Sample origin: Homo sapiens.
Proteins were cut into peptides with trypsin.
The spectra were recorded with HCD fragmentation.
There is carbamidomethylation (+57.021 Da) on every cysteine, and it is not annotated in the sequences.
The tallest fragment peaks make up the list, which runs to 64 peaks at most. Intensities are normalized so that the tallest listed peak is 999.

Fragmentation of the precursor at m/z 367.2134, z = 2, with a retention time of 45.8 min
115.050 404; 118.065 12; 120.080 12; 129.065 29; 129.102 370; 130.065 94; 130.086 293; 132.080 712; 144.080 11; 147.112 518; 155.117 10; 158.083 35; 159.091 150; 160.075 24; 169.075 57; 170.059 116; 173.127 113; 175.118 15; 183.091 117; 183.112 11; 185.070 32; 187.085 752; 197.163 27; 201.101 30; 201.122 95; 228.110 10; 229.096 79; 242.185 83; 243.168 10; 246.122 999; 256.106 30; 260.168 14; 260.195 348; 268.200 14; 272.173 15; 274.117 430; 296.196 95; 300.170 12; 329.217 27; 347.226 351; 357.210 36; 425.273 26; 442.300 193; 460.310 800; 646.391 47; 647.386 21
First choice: SWLSLK (almost certain, 99%)
Modifications: none; Observed mass: 732.412 Da; Order not fixed by the main ion series: none
Interpreted peaks: 246.122 [a2]; 460.310 [y4]; 147.112 [y1]; 274.117 [b2]; 129.102 [y1-H2O]; 347.226 [y3]; 260.195 [y2]; 130.086 [y1-NH3]; 442.300 [y4-H2O]; 159.091 [imm W]; 173.127 [int(LS-CO)]; 201.122 [int(LS)]; 242.185 [y2-H2O]; 646.391 [y5]; 256.106 [b2-H2O]; 329.217 [y3-H2O]; 272.173 [int(WL-CO)]; 300.170 [int(WL)]; 183.112 [int(LS-H2O)]; 243.168 [y2-NH3]